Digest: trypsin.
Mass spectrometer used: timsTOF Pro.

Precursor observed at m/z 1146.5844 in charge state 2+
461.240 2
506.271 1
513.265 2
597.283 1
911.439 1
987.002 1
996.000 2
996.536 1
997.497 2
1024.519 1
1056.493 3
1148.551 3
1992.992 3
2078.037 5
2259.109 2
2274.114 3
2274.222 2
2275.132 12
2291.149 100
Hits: {"LTSPNPEATLLVNYC[Carbamidomethyl]LAYPR": 0.90}
Elemental formula: C103H162N26O31S
Monoisotopic mass: 2291.1620 Da
Precursor mass error: -3.4 ppm
Bonds covered: 7 of 19
Order not shown by the fragments: L1-T2, P4-N5, P6-T9, L11-V12, N13-L16, A17-R20
Interpreted peaks: 506.271 y4, 513.265 b5, 911.439 b9, 987.002 y17-H2O^2, 996.000 y17^2, 996.536 a10, 1024.519 b10, 1056.493 y8, 2078.037 y18